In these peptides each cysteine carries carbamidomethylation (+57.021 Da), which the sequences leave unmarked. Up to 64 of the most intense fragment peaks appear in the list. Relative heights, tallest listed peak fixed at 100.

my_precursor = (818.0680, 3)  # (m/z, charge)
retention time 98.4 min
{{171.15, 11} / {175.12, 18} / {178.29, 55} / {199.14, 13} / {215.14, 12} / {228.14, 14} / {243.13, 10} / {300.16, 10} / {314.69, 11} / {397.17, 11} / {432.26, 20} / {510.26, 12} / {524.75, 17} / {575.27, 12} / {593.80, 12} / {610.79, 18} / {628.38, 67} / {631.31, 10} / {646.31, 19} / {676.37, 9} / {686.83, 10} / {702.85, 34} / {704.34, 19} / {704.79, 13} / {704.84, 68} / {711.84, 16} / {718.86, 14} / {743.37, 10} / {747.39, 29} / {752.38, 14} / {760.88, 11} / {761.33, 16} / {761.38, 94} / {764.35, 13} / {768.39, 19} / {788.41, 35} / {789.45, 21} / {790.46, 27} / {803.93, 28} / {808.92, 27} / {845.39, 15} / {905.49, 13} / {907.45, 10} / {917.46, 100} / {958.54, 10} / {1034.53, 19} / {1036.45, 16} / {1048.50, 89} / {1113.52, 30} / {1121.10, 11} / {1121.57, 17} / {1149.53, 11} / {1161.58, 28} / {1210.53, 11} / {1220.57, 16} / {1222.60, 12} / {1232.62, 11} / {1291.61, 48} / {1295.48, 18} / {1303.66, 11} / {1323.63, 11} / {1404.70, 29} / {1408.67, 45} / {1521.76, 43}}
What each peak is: no ion series assigned
Match: unknown

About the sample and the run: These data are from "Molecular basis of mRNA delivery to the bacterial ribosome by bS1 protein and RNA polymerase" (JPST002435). Species: Escherichia coli. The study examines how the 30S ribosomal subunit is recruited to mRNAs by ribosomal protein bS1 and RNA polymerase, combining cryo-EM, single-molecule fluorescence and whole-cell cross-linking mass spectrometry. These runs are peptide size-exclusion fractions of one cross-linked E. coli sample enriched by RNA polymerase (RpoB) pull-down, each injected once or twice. Sample details: fraction: peptide SEC fraction 7. Proteolytic enzyme: trypsin. The fragmentation method was HCD, and the measurements were made on Orbitrap Fusion Lumos.